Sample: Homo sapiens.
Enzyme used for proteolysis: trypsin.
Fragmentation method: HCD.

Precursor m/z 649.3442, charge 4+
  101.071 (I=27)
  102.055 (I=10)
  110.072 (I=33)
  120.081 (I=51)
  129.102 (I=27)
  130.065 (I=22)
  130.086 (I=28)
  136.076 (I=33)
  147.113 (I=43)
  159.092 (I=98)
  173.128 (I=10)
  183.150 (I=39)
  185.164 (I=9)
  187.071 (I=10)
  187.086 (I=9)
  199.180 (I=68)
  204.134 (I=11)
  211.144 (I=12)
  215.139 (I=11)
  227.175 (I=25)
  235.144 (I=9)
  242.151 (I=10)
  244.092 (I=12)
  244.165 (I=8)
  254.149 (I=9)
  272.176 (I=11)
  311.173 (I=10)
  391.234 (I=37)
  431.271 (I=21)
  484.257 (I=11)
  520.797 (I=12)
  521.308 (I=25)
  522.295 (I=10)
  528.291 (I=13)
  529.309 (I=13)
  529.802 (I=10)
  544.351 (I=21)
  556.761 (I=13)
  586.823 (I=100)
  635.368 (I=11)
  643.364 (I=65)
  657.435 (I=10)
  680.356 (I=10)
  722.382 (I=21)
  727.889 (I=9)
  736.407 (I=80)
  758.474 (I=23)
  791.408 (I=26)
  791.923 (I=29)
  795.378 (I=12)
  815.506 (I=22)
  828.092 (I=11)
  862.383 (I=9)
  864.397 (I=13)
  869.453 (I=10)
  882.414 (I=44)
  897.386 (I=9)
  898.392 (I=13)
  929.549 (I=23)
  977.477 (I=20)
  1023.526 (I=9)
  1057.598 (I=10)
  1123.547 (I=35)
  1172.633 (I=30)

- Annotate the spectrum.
  y1 +K (147.113), y3 +QR (431.271), y4 +L (544.351), y5 +L (657.435), y7 +SA (815.506), y8 +N (929.549), y9 +Q (1057.598), y9++ (529.309), y10 +D (1172.633), y10++ (586.823), y11++ +I (643.364), y12++ +W (736.407), y17++ (1023.526), b2 +IL (227.175), b6 (680.356), b7 +D (795.378), b8 +S (882.414), b10 +LQ (1123.547), y1-H2O (129.102), y1-NH3 (130.086), y9-NH3++ (520.797), y12-NH3++ (727.889), y13-NH3++ (791.923), b8-H2O (864.397), b9-H2O (977.477), a2 (199.180), int. LQ (242.151), int. DQ (244.092), Imm-Q (101.071), Imm-H (110.072), Imm-W (159.092)

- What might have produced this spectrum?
  1) ILNAHMDSLQWIDQNSALLQRK, 99%

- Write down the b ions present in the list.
  b2, b6, b7, b8 and b10.

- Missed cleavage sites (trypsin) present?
  After R21; 1 in total.

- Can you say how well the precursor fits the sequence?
  Using the theoretical m/z of 649.3431, one obtains an error of +1.6 ppm.